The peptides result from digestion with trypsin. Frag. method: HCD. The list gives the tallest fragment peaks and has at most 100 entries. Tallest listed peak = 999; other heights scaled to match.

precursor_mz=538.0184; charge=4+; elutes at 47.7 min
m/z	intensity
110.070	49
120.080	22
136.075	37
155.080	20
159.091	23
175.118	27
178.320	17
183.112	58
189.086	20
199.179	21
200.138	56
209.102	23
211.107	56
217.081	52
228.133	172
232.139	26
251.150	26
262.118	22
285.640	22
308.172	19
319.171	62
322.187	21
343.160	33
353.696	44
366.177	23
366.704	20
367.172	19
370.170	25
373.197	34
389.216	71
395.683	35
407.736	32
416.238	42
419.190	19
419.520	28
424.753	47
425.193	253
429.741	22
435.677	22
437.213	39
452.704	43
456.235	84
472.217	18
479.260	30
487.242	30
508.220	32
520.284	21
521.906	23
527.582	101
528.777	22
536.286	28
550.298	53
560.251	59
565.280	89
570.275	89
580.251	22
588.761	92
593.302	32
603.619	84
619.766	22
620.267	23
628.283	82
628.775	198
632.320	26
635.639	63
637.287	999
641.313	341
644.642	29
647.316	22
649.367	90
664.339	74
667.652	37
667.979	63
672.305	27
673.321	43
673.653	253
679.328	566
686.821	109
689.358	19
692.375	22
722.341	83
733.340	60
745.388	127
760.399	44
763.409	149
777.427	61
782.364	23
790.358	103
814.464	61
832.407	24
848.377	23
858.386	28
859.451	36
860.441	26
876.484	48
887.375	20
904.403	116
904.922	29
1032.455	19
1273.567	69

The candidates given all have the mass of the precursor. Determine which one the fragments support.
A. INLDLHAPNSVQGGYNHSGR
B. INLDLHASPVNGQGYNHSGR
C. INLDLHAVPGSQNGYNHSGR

Answer: C

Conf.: almost certain
Fragment assignments: y12++ = 637.287, y19+++ = 679.328, y18+++ = 641.313, y12+++ = 425.193, y12-NH3++ = 628.775, b2 = 228.133, y8 = 904.403, y13++ = 686.821, y7 = 790.358, y15+++ = 527.582, y11++ = 588.761, y5 = 570.275, y16+++ = 565.280, y17+++ = 603.619, y4 = 456.235, y14++ = 722.341, y12-H2O++ = 628.283, b7++ = 389.216, y12 = 1273.567, y3 = 319.171, b7 = 777.427, y6 = 733.340, y10++ = 560.251, b2-NH3 = 211.107, a2 = 200.138, b11-H2O++ = 550.298, H immonium = 110.070, b8 = 876.484, b7-NH3 = 760.399, b6++ = 353.696, y8++ = 452.704, int(DLHA) = 437.213, Y immonium = 136.075, y7++ = 395.683, int(NLD) = 343.160, y9-NH3++ = 508.220, int(LDLH) = 479.260, y17++ = 904.922, y1 = 175.118, int(LH) = 251.150, y2 = 232.139, int(PGSQ) = 370.170, y15-NH3++ = 782.364, int(HA) = 209.102, int(DLH) = 366.177, y11-NH3++ = 580.251, b8-H2O++ = 429.741, y5++ = 285.640, int(LHA) = 322.187, int(PG) = 155.080, y8-NH3 = 887.375, y6++ = 367.172, int(HAV) = 308.172, b6-NH3 = 689.358, y9 = 1032.455